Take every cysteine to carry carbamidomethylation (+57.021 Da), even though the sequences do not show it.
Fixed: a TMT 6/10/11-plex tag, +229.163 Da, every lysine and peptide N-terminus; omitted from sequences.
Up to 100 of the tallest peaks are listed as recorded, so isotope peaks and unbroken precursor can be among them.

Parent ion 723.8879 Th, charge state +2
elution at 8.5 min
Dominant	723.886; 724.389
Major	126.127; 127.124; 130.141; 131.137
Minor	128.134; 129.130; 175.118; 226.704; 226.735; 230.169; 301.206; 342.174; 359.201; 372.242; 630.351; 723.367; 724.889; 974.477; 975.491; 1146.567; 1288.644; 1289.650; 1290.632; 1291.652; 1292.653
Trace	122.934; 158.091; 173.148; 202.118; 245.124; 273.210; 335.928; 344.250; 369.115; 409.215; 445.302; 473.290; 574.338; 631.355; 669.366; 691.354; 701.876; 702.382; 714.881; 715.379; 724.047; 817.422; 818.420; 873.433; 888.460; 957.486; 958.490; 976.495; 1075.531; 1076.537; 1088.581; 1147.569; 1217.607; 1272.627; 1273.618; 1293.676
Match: AATTGGEASIPSR
Estimated confidence: confident, 99%
Mods: only the fixed ones | Molecular formula: C57[13C]4H104N17[15N]O22 | Mass error: -4.5 ppm | Bond coverage: 9 of 12 | Order not fixed by the main ion series: G5-E7, P11-S12
Peak annotations: 175.118 [y1] | 359.201 [y3] | 630.351 [y6] | 873.433 [y9] | 974.477 [y10] | 1075.531 [y11] | 1146.567 [y12] | 301.206 [b1] | 372.242 [b2] | 473.290 [b3] | 574.338 [b4] | 817.422 [b7] | 888.460 [b8] | 975.491 [b9] | 1088.581 [b10] | 158.091 [y1-NH3] | 245.124 [y2-NH3] | 342.174 [y3-NH3] | 957.486 [b9-H2O] | 273.210 [a1] | 344.250 [a2] | 714.881 [p-H2O^2] | 723.886 [p^2] | 230.169 [tag ion] | 126.127 [reporter ion] | 127.124 [reporter ion] | 128.134 [reporter ion] | 129.130 [reporter ion] | 130.141 [reporter ion] | 131.137 [reporter ion] | 631.355 [y6 iso1] | 715.379 [p-H2O^2 iso1] | 724.389 [p^2 iso1] | 724.889 [p^2 iso2] | 818.420 [b7 iso1] | 958.490 [b9-H2O iso1] | 976.495 [b9 iso1] | 1076.537 [y11 iso1] | 1147.569 [y12 iso1]

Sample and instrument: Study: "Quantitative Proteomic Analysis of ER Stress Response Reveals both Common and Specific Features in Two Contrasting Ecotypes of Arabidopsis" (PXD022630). Sample from Arabidopsis thaliana. Sample conditions: material: whole seedlings. Proteins were subjected to digestion with trypsin. Fragmentation was carried out by HCD, with Q Exactive as the instrument.